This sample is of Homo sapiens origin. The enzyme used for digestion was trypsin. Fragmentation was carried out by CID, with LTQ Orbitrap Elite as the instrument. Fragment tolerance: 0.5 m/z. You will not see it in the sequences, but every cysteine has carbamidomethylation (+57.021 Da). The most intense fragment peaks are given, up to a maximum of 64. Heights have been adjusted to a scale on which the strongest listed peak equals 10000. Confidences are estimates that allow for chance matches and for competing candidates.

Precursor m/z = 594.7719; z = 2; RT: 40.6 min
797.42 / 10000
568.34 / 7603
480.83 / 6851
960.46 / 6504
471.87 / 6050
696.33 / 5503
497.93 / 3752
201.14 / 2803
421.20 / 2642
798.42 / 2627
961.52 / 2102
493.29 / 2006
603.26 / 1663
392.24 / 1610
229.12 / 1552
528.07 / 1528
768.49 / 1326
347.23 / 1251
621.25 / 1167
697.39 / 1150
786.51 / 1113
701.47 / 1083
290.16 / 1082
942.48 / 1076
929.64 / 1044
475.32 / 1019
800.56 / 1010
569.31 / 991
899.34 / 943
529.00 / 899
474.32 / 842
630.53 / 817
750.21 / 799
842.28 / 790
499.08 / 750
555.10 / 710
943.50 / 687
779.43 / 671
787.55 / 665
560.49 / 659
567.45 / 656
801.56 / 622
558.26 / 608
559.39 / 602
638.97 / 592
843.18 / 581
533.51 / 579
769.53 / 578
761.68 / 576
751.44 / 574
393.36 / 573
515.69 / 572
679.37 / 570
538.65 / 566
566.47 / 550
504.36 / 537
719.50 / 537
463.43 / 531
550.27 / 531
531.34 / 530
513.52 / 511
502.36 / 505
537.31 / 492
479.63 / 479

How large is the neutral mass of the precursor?
The m/z less the proton mass (1.00728), all multiplied by 2, is 1187.529 Da.

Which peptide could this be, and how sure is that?
DLYTQFMDR (secure)

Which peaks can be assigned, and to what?
201.14 a2 | 229.12 b2 | 290.16 y2 | 392.24 b3 | 393.36 b3 M+1 | 421.20 y3 | 471.87 y7-H2O 2+ | 475.32 b4-H2O | 480.83 y7 2+ | 493.29 b4 | 537.31 y8 2+ | 550.27 y4-H2O | 568.34 y4 | 569.31 y4 M+1 | 603.26 b5-H2O | 621.25 b5 | 679.37 y5-NH3 | 696.33 y5 | 697.39 y5 M+1 | 768.49 b6 | 769.53 b6 M+1 | 779.43 y6-H2O | 797.42 y6 | 798.42 y6 M+1 | 899.34 b7 | 942.48 y7-H2O | 960.46 y7 | 961.52 y7 M+1

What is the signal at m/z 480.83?
m/z 480.83: y7 2+, the last 7 residues (YTQFMDR), charge 2+.